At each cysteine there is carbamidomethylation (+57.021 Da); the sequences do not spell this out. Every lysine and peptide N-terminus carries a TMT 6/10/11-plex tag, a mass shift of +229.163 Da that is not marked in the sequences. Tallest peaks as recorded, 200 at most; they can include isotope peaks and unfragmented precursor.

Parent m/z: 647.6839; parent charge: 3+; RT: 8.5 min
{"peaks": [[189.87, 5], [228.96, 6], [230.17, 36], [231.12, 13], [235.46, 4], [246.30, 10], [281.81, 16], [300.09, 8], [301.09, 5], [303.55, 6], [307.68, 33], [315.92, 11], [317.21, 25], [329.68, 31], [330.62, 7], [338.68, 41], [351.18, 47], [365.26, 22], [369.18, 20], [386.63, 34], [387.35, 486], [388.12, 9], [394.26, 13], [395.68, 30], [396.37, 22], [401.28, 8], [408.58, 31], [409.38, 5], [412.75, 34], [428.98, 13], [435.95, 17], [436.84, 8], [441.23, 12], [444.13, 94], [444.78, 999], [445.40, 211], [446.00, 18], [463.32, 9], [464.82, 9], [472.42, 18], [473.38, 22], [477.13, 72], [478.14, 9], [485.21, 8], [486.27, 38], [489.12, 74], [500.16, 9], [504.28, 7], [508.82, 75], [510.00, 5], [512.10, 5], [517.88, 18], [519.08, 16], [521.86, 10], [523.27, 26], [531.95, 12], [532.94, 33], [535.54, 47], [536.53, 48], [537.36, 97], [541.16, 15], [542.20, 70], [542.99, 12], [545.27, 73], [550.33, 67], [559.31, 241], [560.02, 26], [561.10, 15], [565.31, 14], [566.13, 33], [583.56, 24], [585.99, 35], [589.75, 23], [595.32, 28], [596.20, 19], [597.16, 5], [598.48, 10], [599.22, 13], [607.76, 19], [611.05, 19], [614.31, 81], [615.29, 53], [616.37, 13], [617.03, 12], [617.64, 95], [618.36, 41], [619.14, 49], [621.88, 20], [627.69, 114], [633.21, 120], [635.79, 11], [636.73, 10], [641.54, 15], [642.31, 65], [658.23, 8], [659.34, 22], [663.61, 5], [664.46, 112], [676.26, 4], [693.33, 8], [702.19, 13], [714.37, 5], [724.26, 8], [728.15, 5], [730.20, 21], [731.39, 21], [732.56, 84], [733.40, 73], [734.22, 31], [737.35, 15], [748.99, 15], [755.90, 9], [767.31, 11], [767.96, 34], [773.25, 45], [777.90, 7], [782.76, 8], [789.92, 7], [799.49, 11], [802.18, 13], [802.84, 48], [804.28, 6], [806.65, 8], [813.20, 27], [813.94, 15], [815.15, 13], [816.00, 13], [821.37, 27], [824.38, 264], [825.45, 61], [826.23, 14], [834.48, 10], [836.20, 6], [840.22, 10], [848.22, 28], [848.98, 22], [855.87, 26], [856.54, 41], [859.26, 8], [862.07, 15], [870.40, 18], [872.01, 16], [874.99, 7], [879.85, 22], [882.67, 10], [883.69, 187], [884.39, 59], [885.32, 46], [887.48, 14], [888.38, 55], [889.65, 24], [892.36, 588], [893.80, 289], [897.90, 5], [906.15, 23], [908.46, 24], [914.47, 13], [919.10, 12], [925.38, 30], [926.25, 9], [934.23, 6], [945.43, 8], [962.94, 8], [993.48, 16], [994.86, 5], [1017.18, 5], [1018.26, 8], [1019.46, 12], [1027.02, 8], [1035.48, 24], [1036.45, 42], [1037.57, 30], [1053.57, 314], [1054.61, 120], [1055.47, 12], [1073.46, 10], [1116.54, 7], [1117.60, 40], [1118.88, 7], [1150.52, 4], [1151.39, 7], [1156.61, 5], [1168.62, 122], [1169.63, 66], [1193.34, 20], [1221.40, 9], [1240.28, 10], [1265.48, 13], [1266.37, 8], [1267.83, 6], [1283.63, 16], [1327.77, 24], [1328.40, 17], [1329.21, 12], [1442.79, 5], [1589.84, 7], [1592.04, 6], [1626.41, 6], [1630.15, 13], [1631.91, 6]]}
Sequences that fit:
* AKDDQTPLHCAAR | 99%
Modified residues: only the fixed ones
Precursor error: -0.3 ppm
Explained intensity: 42%
Bonds covered: 8 of 12
Order not shown by the fragments: A1-K2, P7-L8, H9-C10
Fragment assignments:
mz,ion
317.21,y3
614.31,y5
307.68,y5^2
824.38,y7
412.75,y7^2
1053.57,y9
1168.62,y10
642.31,y11^2
387.35,b3^2
444.78,b4^2
508.82,b5^2
1117.60,b6
559.31,b6^2
1327.77,b8
664.46,b8^2
813.20,b10^2
883.69,b12^2
908.46,y8-17
633.21,y11-18^2
825.45,y7 M+1
1054.61,y9 M+1
1169.63,y10 M+1

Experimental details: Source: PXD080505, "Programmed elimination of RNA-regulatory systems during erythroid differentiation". The study's record names Homo sapiens and Mus musculus. The sample: material: sorted blood reticulocytes; method: TMT multiplexed, SPS-MS3 with FAIMS; fraction: BPRP fraction 03. Cleaved with trypsin. Note that fragmentation was by CID. The fragment scans are low resolution (about ±0.5 m/z).